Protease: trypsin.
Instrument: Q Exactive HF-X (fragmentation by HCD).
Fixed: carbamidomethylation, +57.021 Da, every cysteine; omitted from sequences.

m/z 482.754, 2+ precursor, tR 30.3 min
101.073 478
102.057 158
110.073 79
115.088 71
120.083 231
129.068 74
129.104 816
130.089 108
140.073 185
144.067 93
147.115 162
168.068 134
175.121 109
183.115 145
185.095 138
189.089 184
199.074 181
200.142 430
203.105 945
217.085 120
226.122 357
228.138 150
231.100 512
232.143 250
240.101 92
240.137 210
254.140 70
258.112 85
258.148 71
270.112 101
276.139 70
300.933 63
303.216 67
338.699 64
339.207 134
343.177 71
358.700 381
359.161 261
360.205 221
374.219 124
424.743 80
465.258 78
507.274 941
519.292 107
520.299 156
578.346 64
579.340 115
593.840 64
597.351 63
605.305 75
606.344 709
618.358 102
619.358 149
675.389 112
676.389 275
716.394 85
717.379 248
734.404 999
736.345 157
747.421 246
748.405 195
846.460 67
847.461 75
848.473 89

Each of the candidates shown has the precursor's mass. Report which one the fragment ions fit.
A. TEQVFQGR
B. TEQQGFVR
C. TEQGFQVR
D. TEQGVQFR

Option A, TEQVFQGR. Match counts for b and y ions: 9 for A, 5 for B, 5 for C and 5 for D.

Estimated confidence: 99%
Peak identities: 101.073 (imm Q), 102.057 (imm E), 120.083 (imm F), 175.121 (y1), 200.142 (int. QV-CO), 203.105 (a2), 228.138 (int. QV), 231.100 (b2), 232.143 (y2), 240.101 (int. EQ-H2O), 254.140 (y4++), 258.112 (int. EQ), 276.139 (int. FQ), 343.177 (y3-NH3), 359.161 (b3), 360.205 (y3), 507.274 (y4), 605.305 (b5), 606.344 (y5), 717.379 (y6-NH3), 734.404 (y6)